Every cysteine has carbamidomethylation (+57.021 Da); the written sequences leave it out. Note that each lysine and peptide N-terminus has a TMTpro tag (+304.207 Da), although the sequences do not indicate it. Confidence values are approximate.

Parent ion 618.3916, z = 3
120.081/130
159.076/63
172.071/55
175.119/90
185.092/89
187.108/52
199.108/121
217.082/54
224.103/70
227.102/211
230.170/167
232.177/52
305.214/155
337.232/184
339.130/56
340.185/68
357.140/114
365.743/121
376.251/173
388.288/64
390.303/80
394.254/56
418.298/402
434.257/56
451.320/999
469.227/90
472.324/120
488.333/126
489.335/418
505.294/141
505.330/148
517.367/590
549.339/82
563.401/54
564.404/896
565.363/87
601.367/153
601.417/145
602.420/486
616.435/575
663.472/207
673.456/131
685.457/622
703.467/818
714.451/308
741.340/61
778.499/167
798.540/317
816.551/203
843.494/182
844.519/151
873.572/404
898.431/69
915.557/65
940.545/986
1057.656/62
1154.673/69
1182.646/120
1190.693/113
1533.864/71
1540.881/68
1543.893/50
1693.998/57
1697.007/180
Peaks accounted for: 451.320 is y1; 564.404 is y2; 703.467 is b4; 685.457 is b4-H2O; 517.367 is b2; 616.435 is b3; 873.572 is b6; 418.298 is b1; 798.540 is b5-H2O; 663.472 is y3; 816.551 is b5; 778.499 is y4; 305.214 is whole tag; 1190.693 is b9; 390.303 is a1; 159.076 is internal-GT; 1057.656 is b8-H2O; 217.082 is internal-TD; 187.108 is internal-VS
Matches:
1) LVVSLGTTDVLK, probability 99%
Formula: C72[13C]14H151N15[15N]4O24
Calculated monoisotopic mass: 1852.1530 Da
Bonds covered: 10 of 11
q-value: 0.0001
Protein match: Cytochrome P450 20A1 (Cyp20a1, Q8BKE6)
Protein positions: 77-88
Organism: Mus musculus
Stretches of unproven order: none
Apparently also in the isolation window: ALIAGGGAPEIELALR [z=3] - 175.119 is y1; 472.324 is y4; 489.335 is b2; 601.367 is y5; 602.420 is b3; 673.456 is b4; 714.451 is y6; 843.494 is y7; 844.519 is b7; 915.557 is b8; 940.545 is y8; 1182.646 is y12

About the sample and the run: The sample under study is from Mus musculus. Sample details: material: chondrocytes; extract: total protein (unenriched); fraction: 07. The digestion used trypsin. MS instrument: Orbitrap Fusion Lumos.